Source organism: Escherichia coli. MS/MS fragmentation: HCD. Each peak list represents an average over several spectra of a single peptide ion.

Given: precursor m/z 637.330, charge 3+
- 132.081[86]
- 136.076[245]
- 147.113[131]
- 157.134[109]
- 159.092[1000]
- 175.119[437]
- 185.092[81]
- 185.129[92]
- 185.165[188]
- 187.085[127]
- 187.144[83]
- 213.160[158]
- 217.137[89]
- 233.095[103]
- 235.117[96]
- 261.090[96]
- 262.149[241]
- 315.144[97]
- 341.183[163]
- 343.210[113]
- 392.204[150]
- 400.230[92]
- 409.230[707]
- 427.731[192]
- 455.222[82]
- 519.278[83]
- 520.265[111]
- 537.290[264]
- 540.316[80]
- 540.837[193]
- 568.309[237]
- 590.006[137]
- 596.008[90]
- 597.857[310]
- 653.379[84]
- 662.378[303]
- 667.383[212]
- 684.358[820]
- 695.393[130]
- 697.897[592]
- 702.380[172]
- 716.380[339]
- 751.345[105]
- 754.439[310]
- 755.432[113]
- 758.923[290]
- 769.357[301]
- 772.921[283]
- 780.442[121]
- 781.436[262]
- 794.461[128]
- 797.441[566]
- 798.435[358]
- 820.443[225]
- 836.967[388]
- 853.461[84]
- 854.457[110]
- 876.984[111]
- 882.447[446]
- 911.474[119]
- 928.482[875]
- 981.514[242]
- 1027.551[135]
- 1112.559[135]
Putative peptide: AGWPDKN(+0.98)LVMLFQPHR
Confidence: high, 99%
Mods: deamidation on N7
Calculated monoisotopic mass: 1908.9669 Da
Backbone bonds with an ion: 8 of 15
Source protein: UDP-N-acetylmuramate--L-alanine ligase (murC, P17952)
Residues: 368-383
Residues whose order the peaks leave open: A1-W3, P4-L8, P14-H15
Marked peaks:
m/z 159.09: immonium W
m/z 175.12: y(1)
m/z 185.17: internal-LV-CO
m/z 213.16: internal-LV
m/z 235.12: internal-PH
m/z 315.14: b(3)
m/z 341.18: internal-PDK
m/z 392.20: y(3)-NH3
m/z 409.23: y(3)
m/z 519.28: y(4)-H2O
m/z 520.27: y(4)-NH3
m/z 537.29: y(4)
m/z 684.36: y(5)
m/z 797.44: y(6)
m/z 798.44: y(6) isotope
m/z 928.48: y(7)
m/z 1027.55: y(8)